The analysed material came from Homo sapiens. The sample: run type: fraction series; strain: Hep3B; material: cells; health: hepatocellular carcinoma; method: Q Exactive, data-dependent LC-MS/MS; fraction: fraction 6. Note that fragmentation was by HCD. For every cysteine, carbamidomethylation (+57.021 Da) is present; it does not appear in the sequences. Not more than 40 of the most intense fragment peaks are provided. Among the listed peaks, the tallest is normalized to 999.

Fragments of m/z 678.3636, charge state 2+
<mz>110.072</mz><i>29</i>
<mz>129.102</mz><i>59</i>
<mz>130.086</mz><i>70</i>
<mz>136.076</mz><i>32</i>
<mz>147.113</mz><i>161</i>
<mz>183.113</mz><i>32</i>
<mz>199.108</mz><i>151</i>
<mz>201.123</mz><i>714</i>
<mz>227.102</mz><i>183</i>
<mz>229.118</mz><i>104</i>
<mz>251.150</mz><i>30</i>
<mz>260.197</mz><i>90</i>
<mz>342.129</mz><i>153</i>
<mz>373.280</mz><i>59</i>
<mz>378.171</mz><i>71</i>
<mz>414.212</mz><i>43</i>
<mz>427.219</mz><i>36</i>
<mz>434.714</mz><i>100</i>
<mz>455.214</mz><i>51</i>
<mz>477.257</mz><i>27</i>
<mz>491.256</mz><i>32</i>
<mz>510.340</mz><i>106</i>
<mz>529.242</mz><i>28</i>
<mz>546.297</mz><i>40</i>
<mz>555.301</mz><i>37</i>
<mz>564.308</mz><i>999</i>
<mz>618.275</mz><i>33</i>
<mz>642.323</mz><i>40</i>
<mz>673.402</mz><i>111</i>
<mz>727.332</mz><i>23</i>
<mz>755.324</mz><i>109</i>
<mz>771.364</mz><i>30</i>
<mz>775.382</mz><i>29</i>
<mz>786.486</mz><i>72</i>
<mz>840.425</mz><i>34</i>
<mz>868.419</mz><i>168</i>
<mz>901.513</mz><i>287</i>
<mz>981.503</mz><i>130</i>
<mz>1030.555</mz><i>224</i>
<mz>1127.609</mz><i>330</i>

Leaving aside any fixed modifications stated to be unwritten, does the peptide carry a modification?
None.

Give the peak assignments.
147.113 y1 +K; 260.197 y2 +I; 373.280 y3 +L; 510.340 y4 +H; 673.402 y5 +Y; 786.486 y6 +L; 901.513 y7 +D; 1030.555 y8 +E; 1127.609 y9 +P; 564.308 y9^2; 229.118 b2 +DL; 455.214 b4 +PE; 129.102 y1-18; 130.086 y1-17; 555.301 y9-18^2; 201.123 a2; 427.219 a4; 199.108 int. PE-28; 227.102 int. PE; 251.150 int. HL; 342.129 int. PED; 414.212 int. LYH; 529.242 int. DLYH; 618.275 int. PEDLY; 110.072 immonium H; 136.076 immonium Y

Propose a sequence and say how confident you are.
DLPEDLYHLIK [confident]